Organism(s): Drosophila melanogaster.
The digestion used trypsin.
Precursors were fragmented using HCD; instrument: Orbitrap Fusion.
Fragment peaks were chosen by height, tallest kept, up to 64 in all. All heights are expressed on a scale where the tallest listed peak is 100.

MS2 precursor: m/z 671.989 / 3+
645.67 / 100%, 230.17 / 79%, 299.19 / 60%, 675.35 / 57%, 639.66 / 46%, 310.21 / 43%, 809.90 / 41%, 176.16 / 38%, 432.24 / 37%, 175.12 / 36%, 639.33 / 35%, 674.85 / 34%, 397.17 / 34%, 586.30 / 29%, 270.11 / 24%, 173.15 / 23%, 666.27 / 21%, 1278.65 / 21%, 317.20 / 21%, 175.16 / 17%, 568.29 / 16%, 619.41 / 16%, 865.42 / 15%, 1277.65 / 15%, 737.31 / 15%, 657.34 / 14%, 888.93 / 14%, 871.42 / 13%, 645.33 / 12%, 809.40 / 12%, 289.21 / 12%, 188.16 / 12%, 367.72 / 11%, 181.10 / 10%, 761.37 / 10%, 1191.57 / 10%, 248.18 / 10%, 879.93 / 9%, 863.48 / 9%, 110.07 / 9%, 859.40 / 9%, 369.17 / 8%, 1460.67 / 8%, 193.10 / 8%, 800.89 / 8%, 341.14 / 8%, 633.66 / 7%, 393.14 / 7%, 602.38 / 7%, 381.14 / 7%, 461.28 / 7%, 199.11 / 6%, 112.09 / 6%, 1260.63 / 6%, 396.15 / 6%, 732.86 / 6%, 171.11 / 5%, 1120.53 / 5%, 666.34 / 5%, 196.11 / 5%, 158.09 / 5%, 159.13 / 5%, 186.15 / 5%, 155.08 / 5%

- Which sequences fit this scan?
  - [+229.1629]-S[+79.9663]PGDAPTTDEDSK[+229.1629]R (99%)

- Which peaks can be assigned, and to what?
  175.12 is y1; 619.41 is y3; 310.21 is y3++; 367.72 is y4++; 863.48 is y5; 432.24 is y5++; 1277.65 is y9; 639.33 is y9++; 674.85 is y10++; 809.40 is y13++; 397.17 is b1; 666.27 is b4; 737.31 is b5; 158.09 is y1-NH3; 602.38 is y3-NH3; 1260.63 is y9-NH3; 568.29 is b4-H3PO4; 369.17 is a1; 270.11 is internal-PGD; 341.14 is internal-PGDA; 112.09 is immonium R-NH3; 230.17 is tag ion; 1278.65 is y9 isotope

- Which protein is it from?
  Anillin (scra, Q9V4P1), residues 542 to 555.

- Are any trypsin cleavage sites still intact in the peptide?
  After K13; 1 in total.